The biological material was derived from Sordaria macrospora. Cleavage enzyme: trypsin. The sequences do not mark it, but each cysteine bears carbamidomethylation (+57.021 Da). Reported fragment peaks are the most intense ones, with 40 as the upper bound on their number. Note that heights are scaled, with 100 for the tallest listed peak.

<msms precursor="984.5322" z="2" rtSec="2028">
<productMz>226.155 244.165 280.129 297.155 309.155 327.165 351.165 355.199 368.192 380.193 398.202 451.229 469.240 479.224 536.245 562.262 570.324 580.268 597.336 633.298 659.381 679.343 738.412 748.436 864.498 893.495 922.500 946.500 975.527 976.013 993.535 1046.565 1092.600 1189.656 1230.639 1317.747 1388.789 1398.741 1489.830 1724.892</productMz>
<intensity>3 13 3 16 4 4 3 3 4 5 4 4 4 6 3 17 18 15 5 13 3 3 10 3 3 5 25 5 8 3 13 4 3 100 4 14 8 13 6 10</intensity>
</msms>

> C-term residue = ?
K (lysine).

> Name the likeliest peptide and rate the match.
(pyro)-QAPAQTAKPVAPSPAPTQPK (0.99)

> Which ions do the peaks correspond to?
y2 244.17, y5 570.32, y7 738.41, y9 922.50, y10 993.54, y11 1092.60, y12 1189.66, y13 1317.75, y13 2+ 659.38, y14 1388.79, y15 1489.83, y18 2+ 893.50, b3 280.13, b4 351.17, b5 479.22, b6 580.27, b10 975.53, b11 1046.57, b13 1230.64, b15 1398.74, b18 1724.89, y2-H2O 226.16, y3-NH3 355.20, b6-H2O 562.26, b7-H2O 633.30, a5 451.23, precursor-NH3 2+ 976.01, internal-PAQ 297.16, internal-PTQ-H2O 309.16, internal-PTQ 327.17, internal-APAQ 368.19, internal-PAQT 398.20, internal-PAQTA 469.24, internal-PAQTAK 597.34